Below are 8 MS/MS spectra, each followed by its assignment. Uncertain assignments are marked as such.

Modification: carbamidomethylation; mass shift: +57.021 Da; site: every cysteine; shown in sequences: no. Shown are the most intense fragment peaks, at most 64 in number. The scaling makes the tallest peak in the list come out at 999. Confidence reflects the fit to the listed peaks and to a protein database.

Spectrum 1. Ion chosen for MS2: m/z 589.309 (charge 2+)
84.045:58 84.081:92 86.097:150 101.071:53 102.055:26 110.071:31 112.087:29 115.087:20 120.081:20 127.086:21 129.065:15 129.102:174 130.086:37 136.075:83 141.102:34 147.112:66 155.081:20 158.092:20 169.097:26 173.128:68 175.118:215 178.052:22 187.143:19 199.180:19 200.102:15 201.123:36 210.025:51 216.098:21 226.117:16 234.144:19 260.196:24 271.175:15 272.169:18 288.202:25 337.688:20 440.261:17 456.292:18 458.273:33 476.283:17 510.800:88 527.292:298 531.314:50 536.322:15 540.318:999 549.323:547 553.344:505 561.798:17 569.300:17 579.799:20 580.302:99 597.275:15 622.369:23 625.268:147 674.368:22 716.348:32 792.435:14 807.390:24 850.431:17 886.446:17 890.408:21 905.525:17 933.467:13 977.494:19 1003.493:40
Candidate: SLTRS(+79.97)PPAIR (confidence 99%)
Share of listed intensity explained: 61%
Peak identities:
84.045 58 none
84.081 92 none
86.097 150 immonium L/I
101.071 53 none
102.055 26 none
110.071 31 none
112.087 29 immonium R-NH3
115.087 20 none
120.081 20 none
127.086 21 none
129.065 15 none
129.102 174 none
130.086 37 none
136.075 83 none
141.102 34 int PA-CO
147.112 66 none
155.081 20 none
158.092 20 y1-NH3
169.097 26 int PA
173.128 68 a2
175.118 215 y1
178.052 22 none
187.143 19 none
199.180 19 none
200.102 15 none
201.123 36 b2
210.025 51 none
216.098 21 none
226.117 16 none
234.144 19 none
260.196 24 none
271.175 15 y2-NH3
272.169 18 none
288.202 25 y2
337.688 20 none
440.261 17 b4-H2O
456.292 18 y4
458.273 33 b4
476.283 17 none
510.800 88 none
527.292 298 b5-H3PO4
531.314 50 none
536.322 15 y5-NH3
540.318 999 parent-H3PO4++
549.323 547 none
553.344 505 y5
561.798 17 none
569.300 17 none
579.799 20 none
580.302 99 parent-H2O++
597.275 15 a5
622.369 23 y6-H3PO4
625.268 147 b5
674.368 22 none
716.348 32 none
792.435 14 b8-H3PO4
807.390 24 none
850.431 17 none
886.446 17 none
890.408 21 b8
905.525 17 b9-H3PO4
933.467 13 none
977.494 19 y8
1003.493 40 b9

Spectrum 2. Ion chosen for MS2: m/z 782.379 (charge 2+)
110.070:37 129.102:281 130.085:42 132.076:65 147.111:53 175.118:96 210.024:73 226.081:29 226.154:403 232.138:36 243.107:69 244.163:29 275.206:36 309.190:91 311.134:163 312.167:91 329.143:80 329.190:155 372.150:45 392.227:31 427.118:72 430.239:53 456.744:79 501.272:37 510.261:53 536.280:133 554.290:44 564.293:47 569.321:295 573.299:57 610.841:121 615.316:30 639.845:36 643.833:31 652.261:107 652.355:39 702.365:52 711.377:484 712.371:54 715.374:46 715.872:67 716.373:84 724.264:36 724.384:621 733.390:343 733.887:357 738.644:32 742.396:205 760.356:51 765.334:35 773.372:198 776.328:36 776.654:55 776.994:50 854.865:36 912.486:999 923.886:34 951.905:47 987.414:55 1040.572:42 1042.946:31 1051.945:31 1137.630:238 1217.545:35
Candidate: SGTT(+79.97)PKPVTNATPGR (confidence 85%); else S(+79.97)GTTPKPVTNATPGR (confidence 10%)
The doubt is over which residue is modified.
Share of listed intensity explained: 53%
Peak identities (best match):
110.070 37 none
129.102 281 none
130.085 42 none
132.076 65 none
147.111 53 none
175.118 96 y1
210.024 73 none
226.081 29 none
226.154 403 int PK
232.138 36 y2
243.107 69 none
244.163 29 none
275.206 36 none
309.190 91 none
311.134 163 none
312.167 91 y3-NH3
329.143 80 b4-H3PO4
329.190 155 y3
372.150 45 none
392.227 31 none
427.118 72 b4
430.239 53 y4
456.744 79 y9++
501.272 37 y5
510.261 53 none
536.280 133 none
554.290 44 b6-H3PO4
564.293 47 none
569.321 295 y11++
573.299 57 none
610.841 121 y12-H3PO4++
615.316 30 y6
639.845 36 none
643.833 31 none
652.261 107 b6
652.355 39 none
702.365 52 none
711.377 484 none
712.371 54 none
715.374 46 none
715.872 67 none
716.373 84 y7
724.264 36 none
724.384 621 none
733.390 343 parent-H3PO4++
733.887 357 parent-H3PO4++ M+1
738.644 32 none
742.396 205 none
760.356 51 none
765.334 35 none
773.372 198 parent-H2O++
776.328 36 none
776.654 55 none
776.994 50 none
854.865 36 none
912.486 999 y9
923.886 34 none
951.905 47 none
987.414 55 none
1040.572 42 y10
1042.946 31 none
1051.945 31 none
1137.630 238 y11
1217.545 35 b12-H2O

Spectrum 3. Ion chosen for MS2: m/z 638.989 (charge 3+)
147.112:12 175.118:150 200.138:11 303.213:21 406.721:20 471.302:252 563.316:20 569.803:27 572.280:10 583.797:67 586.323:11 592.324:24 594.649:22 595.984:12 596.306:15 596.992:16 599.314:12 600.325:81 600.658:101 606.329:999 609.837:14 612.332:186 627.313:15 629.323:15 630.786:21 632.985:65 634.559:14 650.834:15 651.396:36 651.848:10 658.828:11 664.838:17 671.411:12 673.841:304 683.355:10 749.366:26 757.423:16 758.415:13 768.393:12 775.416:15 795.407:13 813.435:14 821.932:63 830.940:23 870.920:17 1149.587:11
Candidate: none found

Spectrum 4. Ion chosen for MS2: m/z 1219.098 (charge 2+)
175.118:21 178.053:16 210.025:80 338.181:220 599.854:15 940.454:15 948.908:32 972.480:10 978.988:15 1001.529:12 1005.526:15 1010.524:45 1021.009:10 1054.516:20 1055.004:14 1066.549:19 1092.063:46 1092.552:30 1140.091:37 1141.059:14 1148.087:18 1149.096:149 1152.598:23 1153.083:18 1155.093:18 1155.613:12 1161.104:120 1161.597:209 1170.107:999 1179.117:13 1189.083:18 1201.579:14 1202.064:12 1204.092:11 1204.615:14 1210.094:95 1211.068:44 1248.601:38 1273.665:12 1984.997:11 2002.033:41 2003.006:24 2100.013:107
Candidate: not identified

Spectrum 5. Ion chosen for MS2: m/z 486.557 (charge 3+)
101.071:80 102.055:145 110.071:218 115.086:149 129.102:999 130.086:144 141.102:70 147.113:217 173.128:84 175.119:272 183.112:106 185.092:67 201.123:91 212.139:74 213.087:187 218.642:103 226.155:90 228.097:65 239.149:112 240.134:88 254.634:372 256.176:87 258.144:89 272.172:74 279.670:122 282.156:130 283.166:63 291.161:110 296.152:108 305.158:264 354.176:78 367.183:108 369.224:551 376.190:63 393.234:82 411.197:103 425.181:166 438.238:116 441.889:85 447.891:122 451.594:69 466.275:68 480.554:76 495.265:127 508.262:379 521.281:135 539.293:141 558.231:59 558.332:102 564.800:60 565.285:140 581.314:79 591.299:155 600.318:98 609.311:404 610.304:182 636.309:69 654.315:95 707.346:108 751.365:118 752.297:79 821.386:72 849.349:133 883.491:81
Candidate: VRHDTPDTS(+79.97)PPR (confidence 95%)
Share of listed intensity explained: 50%
Peak identities:
101.071 80 none
102.055 145 none
110.071 218 immonium H
115.086 149 none
129.102 999 none
130.086 144 none
141.102 70 none
147.113 217 none
173.128 84 none
175.119 272 y1
183.112 106 none
185.092 67 int PD-CO
201.123 91 none
212.139 74 none
213.087 187 int PD
218.642 103 none
226.155 90 none
228.097 65 none
239.149 112 b2-NH3
240.134 88 none
254.634 372 b4++
256.176 87 b2
258.144 89 none
272.172 74 y2
279.670 122 none
282.156 130 none
283.166 63 none
291.161 110 none
296.152 108 b5-H2O++
305.158 264 b5++
354.176 78 none
367.183 108 none
369.224 551 y3
376.190 63 y7-H3PO4++
393.234 82 b3
411.197 103 b7++
425.181 166 y7++
438.238 116 none
441.889 85 none
447.891 122 none
451.594 69 none
466.275 68 none
480.554 76 parent-H2O+++
495.265 127 none
508.262 379 b4
521.281 135 none
539.293 141 y5-H3PO4
558.231 59 none
558.332 102 none
564.800 60 none
565.285 140 none
581.314 79 a5
591.299 155 b5-H2O
600.318 98 none
609.311 404 b5
610.304 182 b5 M+1
636.309 69 none
654.315 95 y6-H3PO4
707.346 108 none
751.365 118 y7-H3PO4
752.297 79 y6
821.386 72 b7
849.349 133 y7
883.491 81 none

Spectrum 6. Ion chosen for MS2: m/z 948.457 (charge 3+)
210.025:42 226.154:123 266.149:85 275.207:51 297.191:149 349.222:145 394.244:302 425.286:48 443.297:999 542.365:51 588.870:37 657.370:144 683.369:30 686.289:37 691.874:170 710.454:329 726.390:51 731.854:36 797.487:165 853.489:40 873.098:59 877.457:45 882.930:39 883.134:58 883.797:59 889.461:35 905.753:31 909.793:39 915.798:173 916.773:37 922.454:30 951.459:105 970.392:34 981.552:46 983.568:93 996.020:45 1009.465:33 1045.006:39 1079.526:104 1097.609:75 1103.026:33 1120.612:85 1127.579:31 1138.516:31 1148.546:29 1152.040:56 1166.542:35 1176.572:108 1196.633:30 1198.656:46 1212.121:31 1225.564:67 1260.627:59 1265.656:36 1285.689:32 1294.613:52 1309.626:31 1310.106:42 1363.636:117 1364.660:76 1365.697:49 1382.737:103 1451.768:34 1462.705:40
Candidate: KPPAPPS(+79.97)PVQSQS(+79.97)PSTNWSPAVPAKK (confidence 99%)
Share of listed intensity explained: 77%
Peak identities:
210.025 42 none
226.154 123 b2
266.149 85 int PPA
275.207 51 y2
297.191 149 int PAK
349.222 145 none
394.244 302 b4
425.286 48 y4-H2O
443.297 999 y4
542.365 51 y5
588.870 37 none
657.370 144 b7-H3PO4
683.369 30 none
686.289 37 int PPS(+79.97)PVQ
691.874 170 y13++
710.454 329 y7
726.390 51 y14-H3PO4++
731.854 36 none
797.487 165 y8
853.489 40 b9-H3PO4
873.098 59 none
877.457 45 none
882.930 39 none
883.134 58 none
883.797 59 none
889.461 35 none
905.753 31 y25+++
909.793 39 none
915.798 173 parent-H3PO4+++
916.773 37 none
922.454 30 none
951.459 105 b9
970.392 34 none
981.552 46 b10-H3PO4
983.568 93 y9
996.020 45 y19-H3PO4++
1009.465 33 none
1045.006 39 y19++
1079.526 104 b10
1097.609 75 y10
1103.026 33 none
1120.612 85 none
1127.579 31 none
1138.516 31 none
1148.546 29 b11-H2O
1152.040 56 b22-H3PO4++
1166.542 35 none
1176.572 108 y22-H3PO4++
1196.633 30 b12-H3PO4
1198.656 46 y11
1212.121 31 none
1225.564 67 y22++
1260.627 59 none
1265.656 36 none
1285.689 32 y12
1294.613 52 b12
1309.626 31 none
1310.106 42 none
1363.636 117 b13-H3PO4
1364.660 76 b13-H3PO4 M+1
1365.697 49 none
1382.737 103 y13
1451.768 34 y14-H3PO4
1462.705 40 none

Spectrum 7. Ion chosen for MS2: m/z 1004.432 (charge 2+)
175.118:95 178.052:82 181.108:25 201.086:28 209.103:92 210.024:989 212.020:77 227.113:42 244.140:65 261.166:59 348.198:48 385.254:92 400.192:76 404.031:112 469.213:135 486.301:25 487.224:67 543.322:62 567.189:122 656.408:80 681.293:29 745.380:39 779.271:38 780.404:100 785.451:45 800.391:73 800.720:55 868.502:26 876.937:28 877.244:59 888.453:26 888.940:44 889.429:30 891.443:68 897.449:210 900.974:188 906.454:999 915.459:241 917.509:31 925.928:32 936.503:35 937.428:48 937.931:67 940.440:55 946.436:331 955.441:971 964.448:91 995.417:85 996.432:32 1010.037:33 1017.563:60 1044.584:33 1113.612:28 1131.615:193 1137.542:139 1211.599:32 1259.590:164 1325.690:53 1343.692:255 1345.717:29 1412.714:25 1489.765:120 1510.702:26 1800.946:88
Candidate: SRSS(+79.97)S(+79.97)PDSKMELGTPLR (confidence 65%); else SRS(+79.97)SS(+79.97)PDSKMELGTPLR (confidence 30%)
The doubt is over which residue is modified.
Peak identities (best match):
175.118 95 y1
178.052 82 none
181.108 25 none
201.086 28 none
209.103 92 none
210.024 989 none
212.020 77 none
227.113 42 b2-NH3
244.140 65 b2
261.166 59 none
348.198 48 none
385.254 92 y3
400.192 76 b4-H3PO4
404.031 112 none
469.213 135 none
486.301 25 y4
487.224 67 none
543.322 62 y5
567.189 122 b5-H3PO4
656.408 80 y6
681.293 29 none
745.380 39 none
779.271 38 b7-H3PO4
780.404 100 none
785.451 45 y7
800.391 73 none
800.720 55 none
868.502 26 none
876.937 28 none
877.244 59 b7
888.453 26 none
888.940 44 none
889.429 30 none
891.443 68 none
897.449 210 none
900.974 188 none
906.454 999 none
915.459 241 none
917.509 31 none
925.928 32 none
936.503 35 none
937.428 48 none
937.931 67 none
940.440 55 none
946.436 331 none
955.441 971 parent-H3PO4++
964.448 91 none
995.417 85 parent-H2O++
996.432 32 none
1010.037 33 none
1017.563 60 none
1044.584 33 y9
1113.612 28 y10-H2O
1131.615 193 y10
1137.542 139 none
1211.599 32 none
1259.590 164 none
1325.690 53 y12-H2O
1343.692 255 y12
1345.717 29 none
1412.714 25 y13-H3PO4
1489.765 120 none
1510.702 26 y13
1800.946 88 none

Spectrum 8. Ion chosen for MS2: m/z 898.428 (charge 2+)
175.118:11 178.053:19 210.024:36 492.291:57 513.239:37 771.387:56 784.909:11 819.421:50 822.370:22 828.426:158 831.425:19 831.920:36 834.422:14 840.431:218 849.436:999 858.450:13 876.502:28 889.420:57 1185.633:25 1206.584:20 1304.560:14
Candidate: unassigned

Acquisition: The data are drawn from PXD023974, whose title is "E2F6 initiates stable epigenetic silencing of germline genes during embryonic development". Sample species: Mus musculus. The mass spectrometer used for acquisition was Q Exactive Plus.